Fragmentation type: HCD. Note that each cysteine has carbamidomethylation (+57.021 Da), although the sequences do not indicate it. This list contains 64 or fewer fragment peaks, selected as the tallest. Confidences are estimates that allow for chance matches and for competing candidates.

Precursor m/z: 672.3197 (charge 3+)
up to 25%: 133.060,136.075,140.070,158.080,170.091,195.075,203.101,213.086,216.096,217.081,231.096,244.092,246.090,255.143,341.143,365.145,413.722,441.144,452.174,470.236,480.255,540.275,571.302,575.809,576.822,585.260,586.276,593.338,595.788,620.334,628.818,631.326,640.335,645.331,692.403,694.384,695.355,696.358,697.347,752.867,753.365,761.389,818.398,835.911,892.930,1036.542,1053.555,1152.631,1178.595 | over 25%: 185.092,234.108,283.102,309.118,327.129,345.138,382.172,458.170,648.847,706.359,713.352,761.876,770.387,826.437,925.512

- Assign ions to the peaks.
  327.13 [b3-H2O], 706.36 [y13 2+], 826.44 [y7], 234.11 [y2], 761.88 [y14-NH3 2+], 713.35 [y6], 770.39 [y14 2+], 648.85 [y12 2+], 458.17 [b4-H2O], 925.51 [y8], 345.14 [b3], 640.34 [y12-NH3 2+], 213.09 [b2-H2O], 761.39 [y14-H2O 2+], 892.93 [y16 2+], 835.91 [y15 2+], 1036.54 [y9-NH3], 1053.56 [y9], 697.35 [y13-H2O 2+], 203.10 [a2], 133.06 [y1], 576.82 [y10 2+], 480.26 [int KDHV], 470.24 [y4], 1152.63 [y10], 217.08 [y2-NH3], 231.10 [b2], 413.72 [y7 2+], 620.33 [y11 2+], 244.09 [int QD], 585.26 [y5], 246.09 [int NM], 216.10 [y2-H2O]

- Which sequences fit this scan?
  ETNMQDGSVQVIKDHVTN, 0.99

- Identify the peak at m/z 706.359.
  The signal at m/z 706.359 is annotated y13 2+: the last 13 residues (DGSVQVIKDHVTN), charge 2+.

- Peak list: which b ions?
  b2 and b3.